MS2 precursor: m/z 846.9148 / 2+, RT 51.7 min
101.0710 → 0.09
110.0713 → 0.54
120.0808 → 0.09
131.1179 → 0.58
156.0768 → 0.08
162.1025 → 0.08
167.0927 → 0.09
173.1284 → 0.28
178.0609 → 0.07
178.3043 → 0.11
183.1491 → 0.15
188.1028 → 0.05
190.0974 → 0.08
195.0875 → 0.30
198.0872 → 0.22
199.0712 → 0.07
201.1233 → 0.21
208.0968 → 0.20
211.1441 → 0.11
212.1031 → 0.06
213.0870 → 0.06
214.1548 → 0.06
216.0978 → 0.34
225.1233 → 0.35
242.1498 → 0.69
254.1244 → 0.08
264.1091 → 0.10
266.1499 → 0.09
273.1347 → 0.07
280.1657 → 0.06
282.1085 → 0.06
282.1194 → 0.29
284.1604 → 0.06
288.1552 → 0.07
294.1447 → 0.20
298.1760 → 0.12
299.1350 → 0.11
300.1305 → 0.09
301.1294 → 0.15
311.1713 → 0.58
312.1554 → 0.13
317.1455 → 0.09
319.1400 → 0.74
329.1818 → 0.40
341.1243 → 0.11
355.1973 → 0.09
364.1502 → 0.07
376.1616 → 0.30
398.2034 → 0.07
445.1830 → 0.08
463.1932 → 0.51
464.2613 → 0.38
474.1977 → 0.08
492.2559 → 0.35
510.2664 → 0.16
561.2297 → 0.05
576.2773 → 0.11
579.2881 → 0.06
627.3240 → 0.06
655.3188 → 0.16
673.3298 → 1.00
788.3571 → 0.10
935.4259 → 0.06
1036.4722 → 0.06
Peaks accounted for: 319.1400 -> y2 +HY | 376.1616 -> y3 +G | 463.1932 -> y4 +S | 576.2773 -> y5 +L | 673.3298 -> y6 +P | 788.3571 -> y7 +D | 935.4259 -> y8 +F | 1036.4722 -> y9 +T | 242.1498 -> b2 +LQ | 329.1818 -> b3 +S | 301.1294 -> y2-H2O | 445.1830 -> y4-H2O | 655.3188 -> y6-H2O | 225.1233 -> b2-NH3 | 311.1713 -> b3-H2O | 312.1554 -> b3-NH3 | 214.1548 -> a2 | 167.0927 -> int(GH-CO) | 173.1284 -> int(SL-CO) | 183.1491 -> int(PL-CO) | 188.1028 -> int(QS-CO) | 195.0875 -> int(GH) | 198.0872 -> int(QS-H2O) | 201.1233 -> int(SL) | 211.1441 -> int(PL) | 213.0870 -> int(DP) | 216.0978 -> int(QS) | 264.1091 -> int(SGH-H2O) | 280.1657 -> int(PLS-H2O) | 282.1194 -> int(SGH) | 288.1552 -> int(SLS) | 298.1760 -> int(PLS) | 299.1350 -> int(SQT-H2O) | 317.1455 -> int(SQT) | 355.1973 -> int(PLSG) | 364.1502 -> int(TFD) | 492.2559 -> int(PLSGH) | 101.0710 -> immonium Q | 110.0713 -> immonium H | 120.0808 -> immonium F
Assignment: LQSLSQTFDPLSGHY
Confidence: secure
Modifications: none
Precursor error: -0.3 ppm
Explained intensity: 76%
Cleavages seen: 10 of 14
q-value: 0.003
From protein: Tyrosinase copper-binding domain-containing protein (O3P69_015327, A0AAW0T520)
Protein's organism: Scylla paramamosain
Observed mass: 1691.815 Da
Specificity: one end was not made by the enzyme

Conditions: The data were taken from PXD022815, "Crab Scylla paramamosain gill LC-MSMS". In terms of species, the sample is from Scylla paramamosain. Digestion of the proteins employed trypsin. Measured on Orbitrap Fusion Lumos (HCD).